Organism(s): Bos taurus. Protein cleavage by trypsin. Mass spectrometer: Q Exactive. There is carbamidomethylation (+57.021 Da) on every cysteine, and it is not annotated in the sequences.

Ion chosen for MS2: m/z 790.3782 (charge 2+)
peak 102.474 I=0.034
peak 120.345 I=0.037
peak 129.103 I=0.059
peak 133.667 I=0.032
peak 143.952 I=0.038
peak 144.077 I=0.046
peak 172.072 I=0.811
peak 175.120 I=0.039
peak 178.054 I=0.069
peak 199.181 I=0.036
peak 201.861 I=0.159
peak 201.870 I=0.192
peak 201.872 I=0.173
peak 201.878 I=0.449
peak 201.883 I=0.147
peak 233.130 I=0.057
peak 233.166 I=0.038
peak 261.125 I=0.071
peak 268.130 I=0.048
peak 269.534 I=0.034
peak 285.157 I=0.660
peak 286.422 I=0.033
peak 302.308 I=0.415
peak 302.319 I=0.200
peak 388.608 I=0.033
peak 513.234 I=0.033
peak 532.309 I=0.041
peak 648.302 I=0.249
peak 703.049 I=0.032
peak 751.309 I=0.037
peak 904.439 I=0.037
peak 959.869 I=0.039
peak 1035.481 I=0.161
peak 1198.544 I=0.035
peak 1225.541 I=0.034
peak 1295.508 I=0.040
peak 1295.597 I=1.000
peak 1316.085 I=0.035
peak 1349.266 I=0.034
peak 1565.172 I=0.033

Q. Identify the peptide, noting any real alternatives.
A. NGIPYMNEEQEKK (99%)

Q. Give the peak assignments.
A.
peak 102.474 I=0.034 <?>
peak 120.345 I=0.037 <?>
peak 129.103 I=0.059 <y1-H2O>
peak 133.667 I=0.032 <?>
peak 143.952 I=0.038 <?>
peak 144.077 I=0.046 <a2>
peak 172.072 I=0.811 <b2>
peak 175.120 I=0.039 <?>
peak 178.054 I=0.069 <?>
peak 199.181 I=0.036 <?>
peak 201.861 I=0.159 <?>
peak 201.870 I=0.192 <?>
peak 201.872 I=0.173 <?>
peak 201.878 I=0.449 <?>
peak 201.883 I=0.147 <?>
peak 233.130 I=0.057 <int PY-CO>
peak 233.166 I=0.038 <?>
peak 261.125 I=0.071 <int PY>
peak 268.130 I=0.048 <b3-NH3>
peak 269.534 I=0.034 <?>
peak 285.157 I=0.660 <b3>
peak 286.422 I=0.033 <?>
peak 302.308 I=0.415 <?>
peak 302.319 I=0.200 <?>
peak 388.608 I=0.033 <?>
peak 513.234 I=0.033 <?>
peak 532.309 I=0.041 <y4>
peak 648.302 I=0.249 <y10²⁺>
peak 703.049 I=0.032 <?>
peak 751.309 I=0.037 <?>
peak 904.439 I=0.037 <y7>
peak 959.869 I=0.039 <?>
peak 1035.481 I=0.161 <y8>
peak 1198.544 I=0.035 <y9>
peak 1225.541 I=0.034 <?>
peak 1295.508 I=0.040 <?>
peak 1295.597 I=1.000 <y10>
peak 1316.085 I=0.035 <?>
peak 1349.266 I=0.034 <?>
peak 1565.172 I=0.033 <?>

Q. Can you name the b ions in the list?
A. b2 and b3.

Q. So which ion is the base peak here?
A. That's y10 at m/z 1295.597, in other words the last 10 residues (PYMNEEQEKK), charge 1+.

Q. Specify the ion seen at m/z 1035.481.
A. m/z 1035.481 is labelled y8, which refers to the last 8 residues (MNEEQEKK), charge 1+.

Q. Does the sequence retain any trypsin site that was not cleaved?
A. 1, located after K12.